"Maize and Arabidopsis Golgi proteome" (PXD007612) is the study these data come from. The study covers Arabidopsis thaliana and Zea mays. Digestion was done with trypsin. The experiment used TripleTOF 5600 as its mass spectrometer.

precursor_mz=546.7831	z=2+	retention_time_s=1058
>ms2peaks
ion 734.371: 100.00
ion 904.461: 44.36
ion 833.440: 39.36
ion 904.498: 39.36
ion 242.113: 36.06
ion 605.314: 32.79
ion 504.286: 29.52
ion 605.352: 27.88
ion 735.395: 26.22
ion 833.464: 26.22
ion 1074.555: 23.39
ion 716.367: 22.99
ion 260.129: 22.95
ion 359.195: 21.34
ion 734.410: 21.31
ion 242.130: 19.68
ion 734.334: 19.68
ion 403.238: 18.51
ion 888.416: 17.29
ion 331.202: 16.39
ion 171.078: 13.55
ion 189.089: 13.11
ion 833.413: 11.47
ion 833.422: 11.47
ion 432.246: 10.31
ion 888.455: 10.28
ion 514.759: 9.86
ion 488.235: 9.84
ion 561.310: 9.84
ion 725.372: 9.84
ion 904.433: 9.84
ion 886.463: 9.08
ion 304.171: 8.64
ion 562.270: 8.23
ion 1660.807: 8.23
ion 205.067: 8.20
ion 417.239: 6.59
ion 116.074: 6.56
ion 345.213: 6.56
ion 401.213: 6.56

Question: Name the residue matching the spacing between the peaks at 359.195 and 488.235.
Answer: Difference 129.040, in line with glutamate (E) (residue mass 129.043).

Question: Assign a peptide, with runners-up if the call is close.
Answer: STAVETTVER (99%)

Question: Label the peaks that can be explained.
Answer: b2-H2O+ = 171.078; b2+ = 189.089; b3-H2O+ = 242.113; b3+ = 260.129; y2+ = 304.171; a4+ = 331.202; b4+ = 359.195; internal TAVE = 401.213; y3+ = 403.238; y7++ = 417.239; b5+ = 488.235; y4+ = 504.286; y5+ = 605.314; y6-H2O+ = 716.367; y6+ = 734.371; y7+ = 833.440; y8-H2O+ = 886.463; y8+ = 904.461

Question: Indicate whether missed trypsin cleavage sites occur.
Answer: Zero.

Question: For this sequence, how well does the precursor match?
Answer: Compared with the calculated m/z (546.7802), the error amounts to +5.3 ppm.

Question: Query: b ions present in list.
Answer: b2, b3, b4 and b5.